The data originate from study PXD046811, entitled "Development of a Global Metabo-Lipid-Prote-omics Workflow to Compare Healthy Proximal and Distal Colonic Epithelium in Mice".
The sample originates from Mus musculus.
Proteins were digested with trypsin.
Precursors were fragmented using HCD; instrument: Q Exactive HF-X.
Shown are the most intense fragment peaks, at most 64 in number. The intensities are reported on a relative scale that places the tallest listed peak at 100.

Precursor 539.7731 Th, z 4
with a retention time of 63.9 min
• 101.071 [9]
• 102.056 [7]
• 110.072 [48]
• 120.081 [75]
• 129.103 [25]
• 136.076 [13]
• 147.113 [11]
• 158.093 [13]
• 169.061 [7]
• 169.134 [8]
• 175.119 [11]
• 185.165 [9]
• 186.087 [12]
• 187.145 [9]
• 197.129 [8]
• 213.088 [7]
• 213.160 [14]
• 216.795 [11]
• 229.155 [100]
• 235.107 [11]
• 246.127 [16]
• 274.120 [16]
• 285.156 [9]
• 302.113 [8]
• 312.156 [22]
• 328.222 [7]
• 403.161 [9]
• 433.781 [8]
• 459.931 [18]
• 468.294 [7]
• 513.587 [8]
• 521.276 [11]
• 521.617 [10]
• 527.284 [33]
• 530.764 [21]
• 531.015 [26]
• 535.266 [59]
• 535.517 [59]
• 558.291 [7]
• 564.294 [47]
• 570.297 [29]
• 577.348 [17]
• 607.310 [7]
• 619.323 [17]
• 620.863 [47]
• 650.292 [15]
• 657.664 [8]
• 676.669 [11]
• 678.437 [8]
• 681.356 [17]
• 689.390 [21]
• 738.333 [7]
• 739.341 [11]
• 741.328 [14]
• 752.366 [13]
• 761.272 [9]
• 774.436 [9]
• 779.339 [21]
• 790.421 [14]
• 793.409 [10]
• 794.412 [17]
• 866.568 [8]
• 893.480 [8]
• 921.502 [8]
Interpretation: QGDFESDHSGYVRPLPVPR
Confidence in the match: 90%
Modifications: none
Calculated monoisotopic mass: 2155.0447 Da
Mass error: +8.6 ppm
Cleavages seen: 11 of 18
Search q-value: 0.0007
Source protein: Structural maintenance of chromosomes flexible hinge domain-containing protein 1 (Smchd1, Q6P5D8)
Location: 208-226
Order not fixed by the main ion series: S6-D7, G10-R13, P14-L15, P16-P18
Peak assignments: a1 at 101.071, immonium E at 102.056, immonium H at 110.072, immonium F at 120.081, immonium Y at 136.076, a2 at 158.093, b2-NH3 at 169.061, internal PV-CO at 169.134, y1 at 175.119, b2 at 186.087, internal PV at 197.129, y12^3+ at 459.931, y4 at 468.294, y14^3+ at 527.284, precursor-H2O^4+ at 535.266, precursor-NH3^4+ at 535.517, y15^3+ at 570.297, y10^2+ at 577.348, y16^3+ at 619.323, y11^2+ at 620.863, y17^3+ at 657.664, y18^3+ at 676.669, y6 at 678.437, y12^2+ at 689.390, b7-H2O at 761.272, b14-H2O^2+ at 779.339, y14^2+ at 790.421